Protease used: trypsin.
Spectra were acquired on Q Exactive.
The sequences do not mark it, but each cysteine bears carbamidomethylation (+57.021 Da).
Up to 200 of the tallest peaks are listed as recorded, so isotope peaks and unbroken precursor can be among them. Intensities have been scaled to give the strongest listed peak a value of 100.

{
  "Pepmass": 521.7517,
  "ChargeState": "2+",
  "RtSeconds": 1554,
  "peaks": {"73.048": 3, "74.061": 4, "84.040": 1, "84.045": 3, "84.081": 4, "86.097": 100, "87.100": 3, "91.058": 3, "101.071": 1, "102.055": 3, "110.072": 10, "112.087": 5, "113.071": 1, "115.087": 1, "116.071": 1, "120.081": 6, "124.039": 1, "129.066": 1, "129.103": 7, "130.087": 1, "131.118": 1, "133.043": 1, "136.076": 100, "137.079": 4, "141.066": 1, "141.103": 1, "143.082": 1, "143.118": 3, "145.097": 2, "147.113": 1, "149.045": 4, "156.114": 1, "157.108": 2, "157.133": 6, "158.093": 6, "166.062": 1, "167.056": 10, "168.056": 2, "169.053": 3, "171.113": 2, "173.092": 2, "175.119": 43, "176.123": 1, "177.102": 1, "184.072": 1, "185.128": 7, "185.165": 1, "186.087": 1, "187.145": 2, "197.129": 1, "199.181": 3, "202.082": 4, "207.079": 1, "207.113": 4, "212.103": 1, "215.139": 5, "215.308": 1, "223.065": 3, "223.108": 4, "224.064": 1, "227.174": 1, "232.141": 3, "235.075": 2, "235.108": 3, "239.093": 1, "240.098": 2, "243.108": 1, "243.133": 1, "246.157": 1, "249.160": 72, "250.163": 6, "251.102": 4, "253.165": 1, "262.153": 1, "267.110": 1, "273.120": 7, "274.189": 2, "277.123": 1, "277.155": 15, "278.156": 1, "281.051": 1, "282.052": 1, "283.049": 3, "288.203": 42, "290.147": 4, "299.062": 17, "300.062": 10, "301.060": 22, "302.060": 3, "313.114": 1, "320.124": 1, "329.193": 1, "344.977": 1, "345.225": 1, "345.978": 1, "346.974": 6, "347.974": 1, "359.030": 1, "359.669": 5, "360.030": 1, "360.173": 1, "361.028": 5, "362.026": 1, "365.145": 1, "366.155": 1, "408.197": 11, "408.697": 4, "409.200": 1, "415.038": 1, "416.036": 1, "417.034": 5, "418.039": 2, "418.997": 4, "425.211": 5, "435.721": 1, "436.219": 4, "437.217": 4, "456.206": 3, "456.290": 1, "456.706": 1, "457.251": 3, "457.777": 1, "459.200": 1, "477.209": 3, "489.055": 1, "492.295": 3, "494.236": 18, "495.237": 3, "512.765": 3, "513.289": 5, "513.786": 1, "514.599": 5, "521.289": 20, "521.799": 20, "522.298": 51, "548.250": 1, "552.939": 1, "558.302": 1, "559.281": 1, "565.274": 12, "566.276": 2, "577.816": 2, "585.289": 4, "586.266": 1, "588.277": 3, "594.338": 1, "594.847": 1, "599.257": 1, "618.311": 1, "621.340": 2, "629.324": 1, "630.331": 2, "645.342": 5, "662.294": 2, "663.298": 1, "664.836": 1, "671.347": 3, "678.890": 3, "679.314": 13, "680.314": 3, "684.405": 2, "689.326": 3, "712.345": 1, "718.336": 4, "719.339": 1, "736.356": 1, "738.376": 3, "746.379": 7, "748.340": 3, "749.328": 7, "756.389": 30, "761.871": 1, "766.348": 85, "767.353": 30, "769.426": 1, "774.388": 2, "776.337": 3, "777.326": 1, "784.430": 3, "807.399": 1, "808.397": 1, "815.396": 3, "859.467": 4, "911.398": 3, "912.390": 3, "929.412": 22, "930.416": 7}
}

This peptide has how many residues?
Peptide length = 9 residues.

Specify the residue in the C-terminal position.
R, that is, arginine.

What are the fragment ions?
175.119 = y1; 290.147 = y2; 494.236 = y4; 565.274 = y5; 679.314 = y6; 766.348 = y7; 929.412 = y8; 277.155 = b2; 157.108 = y1-H2O; 158.093 = y1-NH3; 273.120 = y2-NH3; 477.209 = y4-NH3; 548.250 = y5-NH3; 662.294 = y6-NH3; 748.340 = y7-H2O; 749.328 = y7-NH3; 911.398 = y8-H2O; 456.206 = y8-H2O++; 588.277 = b6-H2O; 249.160 = a2; 101.071 = int AG-CO; 129.066 = int AG; 184.072 = int SN-H2O; 186.087 = int NA; 202.082 = int SN; 223.108 = int YS-CO; 243.108 = int NAG; 251.102 = int YS; 320.124 = int GFD; 365.145 = int YSN; 86.097 = imm(L/I); 112.087 = imm(R-NH3); 120.081 = imm(F); 136.076 = imm(Y); 87.100 = imm(L/I) 13C; 137.079 = imm(Y) 13C; 176.123 = y1 13C; 250.163 = a2 13C; 278.156 = b2 13C; 456.706 = y8-H2O++ 13C; 495.237 = y4 13C; 566.276 = y5 13C; 663.298 = y6-NH3 13C; 680.314 = y6 13C; 767.353 = y7 13C; 930.416 = y8 13C

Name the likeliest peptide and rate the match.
{"IYSNAGFDR": 0.99}
Another precursor seems to contribute: ALLTSTPQGR, 2+, precursor 522.30. Ions: 185.128 = b2; 232.141 = y2; 457.251 = y4; 558.302 = y5; 746.379 = y7; 859.467 = y8